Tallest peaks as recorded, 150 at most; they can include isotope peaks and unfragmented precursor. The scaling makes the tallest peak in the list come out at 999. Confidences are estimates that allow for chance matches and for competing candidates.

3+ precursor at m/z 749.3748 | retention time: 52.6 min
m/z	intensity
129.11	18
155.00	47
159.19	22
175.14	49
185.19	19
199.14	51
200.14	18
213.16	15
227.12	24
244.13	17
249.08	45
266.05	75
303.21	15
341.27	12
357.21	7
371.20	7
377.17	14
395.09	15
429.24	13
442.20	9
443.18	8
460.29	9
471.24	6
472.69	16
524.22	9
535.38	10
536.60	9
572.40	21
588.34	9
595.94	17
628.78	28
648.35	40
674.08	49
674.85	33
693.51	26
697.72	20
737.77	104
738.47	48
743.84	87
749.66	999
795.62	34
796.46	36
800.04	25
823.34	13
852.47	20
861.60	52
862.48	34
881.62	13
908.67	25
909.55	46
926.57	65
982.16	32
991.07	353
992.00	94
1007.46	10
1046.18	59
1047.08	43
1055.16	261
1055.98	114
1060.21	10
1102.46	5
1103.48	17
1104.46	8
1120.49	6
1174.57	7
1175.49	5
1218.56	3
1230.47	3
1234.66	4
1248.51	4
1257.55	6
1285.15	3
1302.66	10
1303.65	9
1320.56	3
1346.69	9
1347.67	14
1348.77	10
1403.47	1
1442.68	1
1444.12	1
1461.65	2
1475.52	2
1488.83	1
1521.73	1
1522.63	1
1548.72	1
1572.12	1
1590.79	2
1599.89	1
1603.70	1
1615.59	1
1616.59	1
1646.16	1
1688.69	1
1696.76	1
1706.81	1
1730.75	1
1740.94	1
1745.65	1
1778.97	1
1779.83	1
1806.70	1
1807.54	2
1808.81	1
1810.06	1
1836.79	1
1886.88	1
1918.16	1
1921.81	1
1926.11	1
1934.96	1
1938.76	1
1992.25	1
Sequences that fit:
1. HQEETYRQALENVSTWVR - good
Molecular formula: C97H148N30O32
Monoisotopic mass: 2245.0876 Da
Precursor error: +6.7 ppm
Intensity explained: 35%
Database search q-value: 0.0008
Precursor neutral mass: 2245.103 Da
Assigned peaks:
159.19: W immonium
175.14: y1
249.08: b2-NH3
266.05: b2
377.17: b3-H2O
395.09: b3
442.20: y3-H2O
460.29: y3
472.69: b7++
524.22: b4
572.40: b9++
628.78: b10++
648.35: y5
693.51: b11++
800.04: b13++
861.60: y7
862.48: y7 isotope
982.16: y16-H2O++
991.07: y16++
1046.18: y17-H2O++
1055.16: y17++
1103.48: y9
1104.46: y9 isotope
1174.57: y10
1175.49: y10 isotope
1302.66: y11
1303.65: y11 isotope

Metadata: Proteins were proteolysed with trypsin. Precursors were fragmented using HCD; instrument: Orbitrap Fusion. Fragment m/z values are accurate only to about 0.5.